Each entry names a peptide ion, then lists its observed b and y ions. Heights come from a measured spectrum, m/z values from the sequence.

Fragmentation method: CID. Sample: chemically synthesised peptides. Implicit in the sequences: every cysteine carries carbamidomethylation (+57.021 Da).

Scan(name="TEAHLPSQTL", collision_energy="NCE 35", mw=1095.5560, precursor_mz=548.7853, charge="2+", m_z=[231.098, 233.150, 302.135, 325.169, 361.208, 368.685, 398.222, 432.714, 439.194, 448.240, 483.238, 498.261, 552.278, 649.330, 658.377, 736.362, 795.436, 864.421, 866.473, 965.469, 995.516], height=[6, 28, 1, 1, 3, 1, 1, 6, 9, 4, 100, 1, 3, 5, 4, 7, 3, 56, 12, 7, 1], annotation=["b2", "y2", "b3", "b6++", "y3", "b7++", "y7++", "b8++", "b4", "y4", "b9++", "y9++", "b5", "b6", "y6", "b7", "y7", "b8", "y8", "b9", "y9"])

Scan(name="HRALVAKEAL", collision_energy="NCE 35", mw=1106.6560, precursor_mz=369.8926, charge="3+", m_z=[132.102, 147.587, 183.106, 203.139, 230.642, 294.167, 315.695, 332.182, 365.204, 372.237, 388.748, 453.269, 460.277, 478.288, 485.806, 488.788, 531.314, 577.357, 630.382, 648.394, 743.466, 776.489, 814.503], height=[20, 10, 15, 14, 1, 8, 8, 84, 1, 1, 31, 80, 11, 40, 22, 100, 59, 19, 12, 26, 1, 3, 1], annotation=["y1", "b2++", "b3++", "y2", "y4++", "b2", "y6++", "y3", "b3", "y7++", "b7++", "b8++", "y4", "b4", "y9++", "b9++", "y5", "b5", "y6", "b6", "y7", "b7", "y8"])

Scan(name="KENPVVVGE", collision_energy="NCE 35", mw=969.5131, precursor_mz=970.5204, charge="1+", m_z=[304.150, 372.188, 403.219, 469.241, 502.287, 568.309, 599.340, 667.377, 713.383, 766.446, 823.467, 842.425], height=[1, 4, 1, 1, 1, 9, 14, 43, 4, 100, 20, 1], annotation=["y3", "b3", "y4", "b4", "y5", "b5", "y6", "b6", "y7", "b7", "b8", "y8"])

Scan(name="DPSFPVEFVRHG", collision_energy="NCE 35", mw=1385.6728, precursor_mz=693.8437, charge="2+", m_z=[213.087, 213.098, 300.119, 369.199, 422.227, 447.187, 468.268, 470.754, 544.240, 544.288, 587.798, 587.804, 615.336, 636.330, 643.309, 656.328, 744.379, 772.351, 843.447, 919.420, 940.500, 1018.488, 1087.568, 1174.589, 1174.600, 1271.653], height=[1, 1, 1, 3, 1, 1, 1, 6, 10, 10, 7, 7, 3, 100, 1, 5, 3, 1, 2, 1, 32, 1, 2, 2, 2, 1], annotation=["b2", "y2", "b3", "y3", "y7++", "b4", "y4", "y8++", "b5", "y9++", "b10++", "y10++", "y5", "y11++", "b6", "b11++", "y6", "b7", "y7", "b8", "y8", "b9", "y9", "b10", "y10", "y11"])

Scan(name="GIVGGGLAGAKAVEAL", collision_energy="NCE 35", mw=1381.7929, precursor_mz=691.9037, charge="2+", m_z=[203.139, 270.181, 327.203, 332.182, 384.224, 431.250, 441.246, 441.264, 476.782, 500.295, 502.287, 526.317, 554.330, 557.317, 590.838, 606.851, 625.367, 626.356, 630.382, 663.393, 701.419, 753.425, 758.441, 829.478, 881.520, 942.562, 952.557, 999.583, 1051.626, 1056.605, 1113.626, 1180.668, 1212.695, 1251.706], height=[1, 2, 1, 4, 1, 1, 2, 2, 2, 1, 2, 6, 8, 1, 30, 8, 20, 100, 9, 5, 2, 5, 17, 12, 4, 2, 7, 1, 33, 2, 4, 11, 1, 2], annotation=["y2", "b3", "b4", "y3", "b5", "y4", "b6", "b11++", "b12++", "y11++", "y5", "b13++", "b7", "y13++", "b14++", "y14++", "b8", "b15++", "y6", "y15++", "y7", "b10", "y8", "y9", "b11", "y10", "b12", "y11", "b13", "y12", "y13", "b14", "y14", "b15"])

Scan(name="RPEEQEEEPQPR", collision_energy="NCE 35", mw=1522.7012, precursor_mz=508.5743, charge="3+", m_z=[175.119, 192.106, 249.145, 254.161, 256.627, 272.172, 313.666, 320.656, 378.188, 383.204, 385.177, 400.230, 442.709, 449.699, 497.283, 512.246, 514.220, 562.746, 571.260, 626.326, 626.776, 635.781, 640.305, 675.302, 684.307, 755.368, 769.348, 884.411, 898.390, 1027.433], height=[2, 1, 27, 5, 1, 16, 3, 4, 3, 3, 12, 7, 3, 22, 100, 1, 1, 3, 3, 23, 23, 2, 11, 3, 1, 7, 8, 1, 6, 9], annotation=["y1", "b3++", "y4++", "b2", "b4++", "y2", "y5++", "b5++", "y6++", "b3", "b6++", "y3", "y7++", "b7++", "y4", "b4", "b8++", "b9++", "y9++", "y5", "b10++", "y10++", "b5", "b11++", "y11++", "y6", "b6", "y7", "b7", "b8"])

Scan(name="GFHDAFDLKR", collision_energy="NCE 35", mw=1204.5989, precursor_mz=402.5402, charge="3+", m_z=[152.111, 171.582, 175.119, 205.097, 208.653, 229.095, 264.614, 266.166, 303.214, 338.148, 339.700, 342.156, 375.219, 395.661, 416.298, 432.732, 452.203, 457.183, 501.262, 516.251, 528.220, 531.325, 574.796, 675.289, 678.393, 749.430, 790.315, 864.457, 903.400], height=[1, 1, 14, 4, 100, 1, 1, 3, 25, 1, 4, 6, 12, 4, 7, 22, 1, 6, 81, 1, 4, 9, 1, 3, 1, 2, 29, 1, 1], annotation=["y2++", "b3++", "y1", "b2", "y3++", "b4++", "b5++", "y4++", "y2", "b6++", "y5++", "b3", "y6++", "b7++", "y3", "y7++", "b8++", "b4", "y8++", "b9++", "b5", "y4", "y9++", "b6", "y5", "y6", "b7", "y7", "b8"])

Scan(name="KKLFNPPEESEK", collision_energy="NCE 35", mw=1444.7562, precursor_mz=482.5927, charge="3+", m_z=[147.113, 182.097, 257.197, 259.178, 276.155, 311.140, 316.200, 359.666, 363.187, 364.726, 370.281, 408.193, 413.253, 465.214, 477.774, 492.230, 517.350, 538.748, 542.295, 595.290, 621.273, 631.393, 650.333, 659.338, 718.325, 728.445, 815.378, 825.498, 929.421, 1076.490, 1083.583, 1170.615, 1189.573], height=[1, 1, 1, 1, 1, 1, 1, 2, 2, 4, 1, 100, 1, 3, 1, 1, 2, 1, 2, 1, 5, 11, 2, 9, 32, 1, 13, 1, 1, 1, 1, 1, 1], annotation=["y1", "y3++", "b2", "b4++", "y2", "y5++", "b5++", "y6++", "y3", "b6++", "b3", "y7++", "b7++", "y8++", "b8++", "y4", "b4", "y9++", "b9++", "y10++", "y5", "b5", "b11++", "y11++", "y6", "b6", "y7", "b7", "y8", "y9", "b9", "b10", "y10"])

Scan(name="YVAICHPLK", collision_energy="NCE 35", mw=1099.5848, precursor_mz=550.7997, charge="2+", m_z=[260.197, 263.139, 327.673, 334.176, 357.250, 384.215, 419.734, 421.205, 447.260, 469.268, 477.747, 494.309, 607.291, 654.339, 744.350, 767.423, 838.460, 841.403, 937.529, 954.487], height=[1, 23, 1, 15, 10, 1, 39, 1, 3, 9, 1, 7, 1, 35, 9, 23, 100, 1, 2, 4], annotation=["y2", "b2", "y5++", "b3", "y3", "y6++", "y7++", "b7++", "b4", "y8++", "b8++", "y4", "b5", "y5", "b6", "y6", "y7", "b7", "y8", "b8"])

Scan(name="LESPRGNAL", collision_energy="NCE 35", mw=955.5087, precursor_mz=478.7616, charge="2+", m_z=[203.139, 243.134, 292.164, 314.182, 317.182, 330.166, 357.698, 374.203, 377.696, 413.214, 422.220, 427.219, 530.305, 583.320, 627.357, 640.341, 714.389, 754.384, 825.421, 843.432], height=[3, 44, 1, 1, 1, 9, 9, 1, 1, 25, 10, 1, 1, 4, 18, 1, 100, 3, 6, 4], annotation=["y2", "b2", "b5++", "y6++", "y3", "b3", "y7++", "y4", "b7++", "b8++", "y8++", "b4", "y5", "b5", "y6", "b6", "y7", "b7", "b8", "y8"])

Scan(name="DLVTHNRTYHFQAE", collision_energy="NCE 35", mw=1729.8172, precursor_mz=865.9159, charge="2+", m_z=[328.187, 347.156, 418.722, 429.234, 448.201, 469.246, 494.225, 526.251, 550.778, 566.293, 583.273, 619.307, 631.283, 651.802, 680.336, 692.841, 702.326, 751.860, 756.871, 792.389, 794.347, 808.402, 836.437, 895.394, 937.485, 1051.496, 1100.548, 1165.538, 1237.607, 1302.597, 1384.676, 1403.645, 1502.714, 1512.734, 1583.771], height=[1, 5, 1, 2, 1, 1, 5, 1, 1, 3, 1, 27, 14, 8, 4, 31, 21, 9, 100, 72, 7, 31, 8, 4, 7, 6, 25, 15, 30, 8, 14, 6, 1, 1, 1], annotation=["b3", "y3", "b7++", "b4", "y7++", "b8++", "y4", "y8++", "b9++", "b5", "y9++", "b10++", "y5", "y10++", "b6", "b11++", "y11++", "y12++", "b12++", "b13++", "y6", "y13++", "b7", "y7", "b8", "y8", "b9", "y9", "b10", "y10", "b11", "y11", "y12", "b12", "b13"])

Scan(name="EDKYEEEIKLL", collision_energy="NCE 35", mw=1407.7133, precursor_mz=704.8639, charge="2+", m_z=[245.077, 245.186, 308.207, 373.172, 373.281, 437.250, 486.365, 536.235, 582.775, 582.829, 615.408, 639.317, 640.343, 665.278, 744.450, 794.320, 873.493, 923.363, 1036.447, 1036.556, 1164.542, 1164.651, 1277.626, 1279.678], height=[33, 33, 1, 55, 55, 1, 29, 12, 67, 67, 21, 98, 22, 20, 19, 17, 25, 20, 100, 100, 68, 68, 2, 1], annotation=["b2", "y2", "y5++", "b3", "y3", "y7++", "y4", "b4", "b9++", "y9++", "y5", "b10++", "y10++", "b5", "y6", "b6", "y7", "b7", "b8", "y8", "b9", "y9", "b10", "y10"])

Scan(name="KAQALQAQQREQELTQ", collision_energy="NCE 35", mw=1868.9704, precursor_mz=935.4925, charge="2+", m_z=[328.198, 361.208, 399.235, 420.240, 484.270, 490.251, 512.319, 516.259, 562.320, 580.289, 618.309, 626.841, 640.378, 690.871, 711.415, 736.379, 747.352, 755.392, 771.897, 811.934, 835.926, 839.473, 862.458, 871.445, 903.453, 967.532, 1031.512, 1123.633, 1159.570, 1230.607, 1252.676, 1358.666, 1380.734, 1471.750, 1509.777, 1542.787, 1622.861, 1670.846, 1723.909, 1741.883], height=[2, 1, 2, 1, 2, 1, 10, 1, 1, 1, 4, 4, 8, 20, 9, 1, 6, 39, 1, 100, 2, 12, 86, 10, 19, 6, 11, 9, 13, 29, 14, 20, 10, 10, 6, 9, 3, 1, 1, 2], annotation=["b3", "y3", "b4", "b8++", "b9++", "y4", "b5", "y8++", "b10++", "y9++", "y5", "b11++", "b6", "b12++", "b7", "y12++", "y6", "b13++", "y13++", "b14++", "y14++", "b8", "b15++", "y15++", "y7", "b9", "y8", "b10", "y9", "y10", "b11", "y11", "b12", "y12", "b13", "y13", "b14", "y14", "b15", "y15"])